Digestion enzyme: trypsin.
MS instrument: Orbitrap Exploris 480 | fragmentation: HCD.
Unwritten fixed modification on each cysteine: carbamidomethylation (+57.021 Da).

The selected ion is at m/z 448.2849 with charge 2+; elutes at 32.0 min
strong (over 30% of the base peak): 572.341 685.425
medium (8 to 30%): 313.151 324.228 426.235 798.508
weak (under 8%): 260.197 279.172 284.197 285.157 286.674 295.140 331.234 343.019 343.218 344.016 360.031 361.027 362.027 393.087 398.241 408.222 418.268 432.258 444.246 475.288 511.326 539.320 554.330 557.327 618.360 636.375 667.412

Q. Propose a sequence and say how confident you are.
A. PIIPGSALK [99%]

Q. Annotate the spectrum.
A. y2 = 260.197; y6^2 = 286.674; PGSA internal = 313.151; b3 = 324.228; y3 = 331.234; y7^2 = 343.218; y4 = 418.268; PGSAL internal = 426.235; y5 = 475.288; y6-H2O = 554.330; y6 = 572.341; b7-H2O = 618.360; b7 = 636.375; y7-H2O = 667.412; y7 = 685.425; y8 = 798.508

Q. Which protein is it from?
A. Elongation factor Tu 2 (tuf2, Q1D776), residues 169 to 177 (other genes whose proteins hold it: 1).

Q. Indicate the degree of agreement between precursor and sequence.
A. Referenced to the computed m/z of 448.2842, the error is +1.6 ppm.